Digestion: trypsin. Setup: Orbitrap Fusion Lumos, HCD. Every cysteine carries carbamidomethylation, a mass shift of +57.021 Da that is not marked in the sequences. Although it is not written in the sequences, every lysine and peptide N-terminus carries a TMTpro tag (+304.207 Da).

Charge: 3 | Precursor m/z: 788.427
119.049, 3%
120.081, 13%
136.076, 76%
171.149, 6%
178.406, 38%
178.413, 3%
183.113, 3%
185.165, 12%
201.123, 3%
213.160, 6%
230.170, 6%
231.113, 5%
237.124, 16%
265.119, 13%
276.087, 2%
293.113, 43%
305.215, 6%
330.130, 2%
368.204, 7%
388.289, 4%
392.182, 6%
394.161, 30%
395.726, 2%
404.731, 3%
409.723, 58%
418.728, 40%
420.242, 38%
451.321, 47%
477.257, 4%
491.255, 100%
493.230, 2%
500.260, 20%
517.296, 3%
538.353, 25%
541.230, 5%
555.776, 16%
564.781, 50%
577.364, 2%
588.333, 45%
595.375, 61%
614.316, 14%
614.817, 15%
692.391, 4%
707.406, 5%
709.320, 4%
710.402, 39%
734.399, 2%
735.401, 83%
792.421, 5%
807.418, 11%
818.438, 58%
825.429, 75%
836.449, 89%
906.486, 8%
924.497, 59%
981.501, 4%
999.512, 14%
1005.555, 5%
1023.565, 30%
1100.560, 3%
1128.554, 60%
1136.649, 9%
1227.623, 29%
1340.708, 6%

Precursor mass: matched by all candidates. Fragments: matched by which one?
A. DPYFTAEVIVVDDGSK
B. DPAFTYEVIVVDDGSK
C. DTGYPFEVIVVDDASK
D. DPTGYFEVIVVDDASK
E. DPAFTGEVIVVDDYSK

DPAFTYEVIVVDDGSK, choice B.

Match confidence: 0.99
Annotation:
immonium F: 120.081
immonium Y: 136.076
int VI-CO: 185.165
int VI: 213.160
int TY-CO: 237.124
int TY: 265.119
int YE: 293.113
whole tag: 305.215
int VDD: 330.130
int YEV: 392.182
int TYE: 394.161
b(1)+: 420.242
y(1)+: 451.321
int TYEV: 493.230
b(2)+: 517.296
y(2)+: 538.353
int FTYE: 541.230
y(3)-H2O+: 577.364
b(3)+: 588.333
y(3)+: 595.375
y(4)-H2O+: 692.391
a(4)+: 707.406
int PAFTYE: 709.320
y(4)+: 710.402
b(4)+: 735.401
y(5)-H2O+: 807.418
b(5)-H2O+: 818.438
y(5)+: 825.429
b(5)+: 836.449
y(6)-H2O+: 906.486
y(6)+: 924.497
b(6)-H2O+: 981.501
b(6)+: 999.512
y(7)-H2O+: 1005.555
y(7)+: 1023.565
a(7)+: 1100.560
b(7)+: 1128.554
y(8)+: 1136.649
b(8)+: 1227.623
b(9)+: 1340.708